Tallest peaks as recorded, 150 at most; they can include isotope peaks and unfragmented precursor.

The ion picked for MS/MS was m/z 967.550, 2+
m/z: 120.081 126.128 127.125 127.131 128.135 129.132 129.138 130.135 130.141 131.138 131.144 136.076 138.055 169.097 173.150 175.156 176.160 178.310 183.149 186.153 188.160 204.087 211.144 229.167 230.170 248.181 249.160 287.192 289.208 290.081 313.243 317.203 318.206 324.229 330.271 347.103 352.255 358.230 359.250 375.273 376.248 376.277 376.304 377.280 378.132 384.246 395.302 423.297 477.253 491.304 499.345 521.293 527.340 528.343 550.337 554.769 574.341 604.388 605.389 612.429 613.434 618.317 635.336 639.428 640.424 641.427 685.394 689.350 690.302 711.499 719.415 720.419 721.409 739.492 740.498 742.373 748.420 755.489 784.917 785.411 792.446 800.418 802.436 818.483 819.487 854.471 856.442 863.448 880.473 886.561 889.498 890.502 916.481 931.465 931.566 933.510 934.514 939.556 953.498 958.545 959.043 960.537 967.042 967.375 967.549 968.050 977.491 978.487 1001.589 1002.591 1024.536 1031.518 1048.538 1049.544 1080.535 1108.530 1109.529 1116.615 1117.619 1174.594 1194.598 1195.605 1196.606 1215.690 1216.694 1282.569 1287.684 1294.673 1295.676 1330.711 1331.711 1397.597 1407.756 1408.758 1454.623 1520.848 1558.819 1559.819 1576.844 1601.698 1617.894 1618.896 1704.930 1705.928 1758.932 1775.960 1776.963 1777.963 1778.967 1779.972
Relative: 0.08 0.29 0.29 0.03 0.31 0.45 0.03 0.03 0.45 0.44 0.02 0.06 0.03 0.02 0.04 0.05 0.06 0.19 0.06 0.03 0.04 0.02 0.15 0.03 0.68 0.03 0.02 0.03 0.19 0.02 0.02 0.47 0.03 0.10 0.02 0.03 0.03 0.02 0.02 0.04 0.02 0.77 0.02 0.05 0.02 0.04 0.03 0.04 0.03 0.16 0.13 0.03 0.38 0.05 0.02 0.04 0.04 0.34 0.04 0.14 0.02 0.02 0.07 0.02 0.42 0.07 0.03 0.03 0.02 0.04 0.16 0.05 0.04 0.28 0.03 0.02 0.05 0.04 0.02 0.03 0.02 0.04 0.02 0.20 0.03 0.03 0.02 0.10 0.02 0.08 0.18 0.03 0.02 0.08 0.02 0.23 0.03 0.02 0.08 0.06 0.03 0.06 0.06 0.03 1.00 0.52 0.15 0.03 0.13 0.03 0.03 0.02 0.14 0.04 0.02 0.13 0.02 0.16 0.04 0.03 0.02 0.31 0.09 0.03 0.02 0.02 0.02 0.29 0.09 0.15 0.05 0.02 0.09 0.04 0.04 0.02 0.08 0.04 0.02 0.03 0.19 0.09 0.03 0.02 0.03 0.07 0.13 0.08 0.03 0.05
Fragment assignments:
120.08 → F immonium
126.13 → reporter ion
127.13 → reporter ion
127.13 → reporter ion
128.14 → reporter ion
129.13 → reporter ion
129.14 → reporter ion
130.14 → reporter ion
130.14 → reporter ion
131.14 → reporter ion
131.14 → reporter ion
183.15 → internal PI-CO
211.14 → internal PI
230.17 → cleaved tag
289.21 → a1
317.20 → b1
318.21 → b1+i
324.23 → internal PII
359.25 → y1-NH3
376.28 → y1
377.28 → y1+i
378.13 → internal FDD
423.30 → internal PIIV
491.30 → y2
499.35 → a3
527.34 → b3
528.34 → b3+i
604.39 → y3
605.39 → y3+i
612.43 → a4
613.43 → a4+i
640.42 → b4
641.43 → b4+i
685.39 → internal PIIVFD
711.50 → a5
719.42 → y4
720.42 → y4+i
739.49 → b5
740.50 → b5+i
818.48 → y5
819.49 → y5+i
886.56 → b6
916.48 → y6-NH3
933.51 → y6
934.51 → y6+i
958.55 → precursor-H2O^2
959.04 → precursor-H2O^2+i
967.55 → precursor^2
968.05 → precursor^2+i
1001.59 → b7
1002.59 → b7+i
1031.52 → y7-NH3
1048.54 → y7
1049.54 → y7+i
1116.62 → b8
1117.62 → b8+i
1195.61 → y8
1196.61 → y8+i
1215.69 → b9
1216.69 → b9+i
1294.67 → y9
1295.68 → y9+i
1330.71 → b10
1331.71 → b10+i
1407.76 → y10
1408.76 → y10+i
1520.85 → y11
1558.82 → b12
1559.82 → b12+i
1617.89 → y12
1618.90 → y12+i
Proposed peptide: (+229.16)-SPIIVFDDVDIDK(+229.16), 0.85 / (+229.16)-SPLIVFDDVDLDK(+229.16), 0.15
The I/L forms fit the peaks equally well.
Modified residues: a TMT 6/10/11-plex tag on the N-terminus and a TMT 6/10/11-plex tag on K13
Chemical formula: C83[13C]8H146N16[15N]2O27
Share of listed intensity explained: 78%
Bonds covered: 12 of 12
Stretches of unproven order: none

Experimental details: The sample was taken from Arabidopsis thaliana. The study asks how the phytochromobilin synthase gene HY2 takes part in the salt stress response of Arabidopsis. Seedlings of wild type (Col-4) and the hy2 mutant were treated with 200 mM NaCl or water (mock) for 5 h. Proteins were compared by TMT6-labelled quantitative proteomics with peptide pre-fractionation. Recorded for this sample: strain: Col-4; material: seedlings; genotype: wild type; medium: half-strength Murashige and Skoog, 1% sucrose, agar; fraction: 5. Peptides were produced with trypsin as the protease. Precursors were fragmented using HCD; instrument: Orbitrap Fusion Lumos.